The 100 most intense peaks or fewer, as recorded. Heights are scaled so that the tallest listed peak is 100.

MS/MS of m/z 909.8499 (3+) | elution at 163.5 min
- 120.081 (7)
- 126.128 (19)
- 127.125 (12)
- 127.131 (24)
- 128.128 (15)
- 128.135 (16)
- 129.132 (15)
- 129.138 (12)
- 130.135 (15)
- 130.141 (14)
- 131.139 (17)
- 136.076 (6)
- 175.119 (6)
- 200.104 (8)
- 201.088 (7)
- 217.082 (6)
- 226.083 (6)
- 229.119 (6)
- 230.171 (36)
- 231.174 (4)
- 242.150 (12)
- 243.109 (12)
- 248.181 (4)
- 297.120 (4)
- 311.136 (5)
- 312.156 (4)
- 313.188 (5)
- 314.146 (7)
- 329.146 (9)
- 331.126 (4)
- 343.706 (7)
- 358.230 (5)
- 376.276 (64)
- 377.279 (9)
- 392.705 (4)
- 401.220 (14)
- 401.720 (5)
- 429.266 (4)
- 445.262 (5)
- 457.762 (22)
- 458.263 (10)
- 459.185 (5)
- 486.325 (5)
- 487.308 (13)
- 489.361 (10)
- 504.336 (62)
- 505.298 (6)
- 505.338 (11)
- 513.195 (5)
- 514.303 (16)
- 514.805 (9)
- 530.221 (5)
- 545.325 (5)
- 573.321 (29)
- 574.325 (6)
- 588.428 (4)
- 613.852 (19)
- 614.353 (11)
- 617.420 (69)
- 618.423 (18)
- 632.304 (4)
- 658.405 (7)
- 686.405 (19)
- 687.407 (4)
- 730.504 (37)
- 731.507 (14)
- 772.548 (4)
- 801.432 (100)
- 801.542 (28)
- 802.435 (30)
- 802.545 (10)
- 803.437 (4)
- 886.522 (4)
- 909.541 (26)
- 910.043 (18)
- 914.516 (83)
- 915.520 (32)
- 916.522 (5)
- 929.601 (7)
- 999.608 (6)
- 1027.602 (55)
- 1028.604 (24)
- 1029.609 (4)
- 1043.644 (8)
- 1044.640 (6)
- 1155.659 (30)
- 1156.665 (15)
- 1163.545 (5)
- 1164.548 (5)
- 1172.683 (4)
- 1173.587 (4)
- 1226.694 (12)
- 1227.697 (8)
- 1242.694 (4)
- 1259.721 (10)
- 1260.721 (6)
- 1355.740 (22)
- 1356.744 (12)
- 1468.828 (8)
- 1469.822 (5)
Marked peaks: y1 +K[+229.1629] 376.276, y2 +Q 504.336, y3 +I 617.420, y4 +I 730.504, y5 +A 801.542, y6 +Q 929.601, y7 +N 1043.644, y8 +E 1172.683, y9 +S 1259.721, b2 +[+229.1629]-TN 445.262, b3 +Q 573.321, b4 +I 686.405, b5 +D 801.432, b6 +L 914.516, b7 +L 1027.602, b8 +Q 1155.659, b9 +A 1226.694, b10 +E 1355.740, b11 +I 1468.828, y2-H2O 486.325, y2-NH3 487.308, y9-NH3 1242.694, a3 545.325, a6 886.522, a7 999.608, int(QA) 200.104, int(AE) 201.088, int(SE) 217.082, int(ID) 229.119, int(QI) 242.150, int(NQ) 243.109, int(QAE-H2O) 311.136, int(LQA) 313.188, int(NQA) 314.146, int(QAE) 329.146, int(SEN) 331.126, int(SENQ) 459.185, cleaved tag 230.171, reporter 126.128, reporter 127.125, reporter 127.131, reporter 128.128, reporter 128.135, reporter 129.132, reporter 129.138, reporter 130.135, reporter 130.141, reporter 131.139, cleaved tag iso1 231.174, y1 iso1 377.279, y2 iso1 505.338, b3 iso1 574.325, y3 iso1 618.423, b4 iso1 687.407, y4 iso1 731.507, b5 iso1 802.435, y5 iso1 802.545, b5 iso2 803.437, b6 iso1 915.520, b6 iso2 916.522, b7 iso1 1028.604, b7 iso2 1029.609, y7 iso1 1044.640, b8 iso1 1156.665, b9 iso1 1227.697, y9 iso1 1260.721, b10 iso1 1356.744, b11 iso1 1469.822
Peptide candidates:
1. [+229.1629]-TNQIDLLQAEISENQAIIQK[+229.1629] - high, 99%
PTMs: a TMT 6/10/11-plex tag on the N-terminus and a TMT 6/10/11-plex tag on K20 | Calculated monoisotopic mass: 2726.5220 Da | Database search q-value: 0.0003 | Protein: Golgin subfamily B member 1 (GOLGB1, Q14789) | Observed mass: 2726.528 Da

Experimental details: Source organism: Homo sapiens. Sample conditions: material: lung tissue; clinical group: never-smoker lung adenocarcinoma without EGFR or ALK alteration; extract: tryptic peptides, high-pH reversed-phase fraction, global proteome; fraction: 10. Protease: trypsin. The peptide ions were fragmented by HCD; the mass spectrometer was Q Exactive.